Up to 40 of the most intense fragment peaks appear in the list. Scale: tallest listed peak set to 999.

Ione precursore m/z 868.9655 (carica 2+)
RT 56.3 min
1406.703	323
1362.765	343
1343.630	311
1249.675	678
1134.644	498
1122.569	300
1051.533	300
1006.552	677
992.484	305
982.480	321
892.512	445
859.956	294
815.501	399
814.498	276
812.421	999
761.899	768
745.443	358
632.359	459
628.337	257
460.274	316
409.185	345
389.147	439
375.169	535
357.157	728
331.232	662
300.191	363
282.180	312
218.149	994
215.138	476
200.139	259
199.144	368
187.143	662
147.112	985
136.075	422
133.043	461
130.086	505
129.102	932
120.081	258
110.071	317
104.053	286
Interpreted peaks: y1 (147.112), y2 (218.149), y3 (331.232), y4 (460.274), y6 (632.359), y7 (745.443), y8 (892.512), y9 (1006.552), y10 (1134.644), y11 (1249.675), y12 (1362.765), y13++ (761.899), y14++ (812.421), b2 (215.138), b3 (375.169), b8 (992.484), b12 (1406.703), y1-H2O (129.102), y1-NH3 (130.086), y2-H2O (200.139), b3-H2O (357.157), a2 (187.143), parent-H2O++ (859.956), int C[+57.0215]LD (389.147), immonium F (120.081), immonium C(cam) (133.043)
Best candidate: ITC[+57.0215]LDKNFLTAELAK (very strong)
PTMs: carbamidomethylation on C3; Formula: C77H129N19O24S; Calculated mass: 1735.9179 Da; Intensity explained: 76%; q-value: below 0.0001

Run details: Sampled organism(s): Actinia fragacea. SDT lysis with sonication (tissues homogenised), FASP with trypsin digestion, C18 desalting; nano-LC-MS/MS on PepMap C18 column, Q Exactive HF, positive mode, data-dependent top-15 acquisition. The sample: material: nematocysts; extract: SDT buffer protein extract, trypsin digest. Cleaved with trypsin. The data come from Q Exactive HF.